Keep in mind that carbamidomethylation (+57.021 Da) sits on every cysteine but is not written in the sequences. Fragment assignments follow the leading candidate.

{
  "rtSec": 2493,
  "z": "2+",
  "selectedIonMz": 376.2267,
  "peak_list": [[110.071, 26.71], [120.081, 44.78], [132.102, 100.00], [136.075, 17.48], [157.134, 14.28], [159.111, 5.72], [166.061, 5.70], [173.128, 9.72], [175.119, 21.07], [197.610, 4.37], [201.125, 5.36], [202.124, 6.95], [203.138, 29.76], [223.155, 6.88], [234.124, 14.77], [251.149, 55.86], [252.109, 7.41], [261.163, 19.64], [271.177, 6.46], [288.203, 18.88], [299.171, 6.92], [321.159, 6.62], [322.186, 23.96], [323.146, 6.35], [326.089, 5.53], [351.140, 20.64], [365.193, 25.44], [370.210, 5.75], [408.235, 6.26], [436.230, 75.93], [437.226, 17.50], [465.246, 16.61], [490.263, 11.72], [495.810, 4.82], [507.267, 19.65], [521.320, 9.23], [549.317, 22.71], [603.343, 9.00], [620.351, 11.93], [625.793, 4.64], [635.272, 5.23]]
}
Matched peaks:
132.102,y(1) +L
203.138,y(2) +A
251.149,b(2) +LH
365.193,b(3) +N
436.230,b(4) +A
549.317,b(5) +L
620.351,b(6) +A
223.155,a(2)
408.235,a(4)
521.320,a(5)
252.109,int. HN
299.171,int. NAL
323.146,int. HNA
370.210,int. NALA
110.071,imm H
Top candidate: LHNALAL
How sure: fairly confident, 95%
Alternative assignments: -
Modified residues: none; Chemical formula: C34H58N10O9; Calculated monoisotopic mass: 750.4388 Da; Error: +0.0 ppm; Explained intensity: 54%; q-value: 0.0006; Protein match: Peroxisomal bifunctional enzyme (EHHADH, Q08426); Residues: 7-13; Taxon: Homo sapiens; Residues the ladder does not order: L1-H2

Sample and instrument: The biological source of the sample is Homo sapiens. Kidney biopsies from children and adults with idiopathic nephrotic syndrome, classified as minimal change disease or focal segmental glomerulosclerosis across three age groups, were laser-microdissected into glomeruli and tubulointerstitium and analysed by label-free proteomics. The aim was to find proteomic patterns related to histological pattern and age. Sample conditions: material: laser-microdissected kidney biopsy tissue (FFPE); clinical group: idiopathic nephrotic syndrome. Protein digestion was performed with trypsin. Setup: Orbitrap Exploris 480, HCD.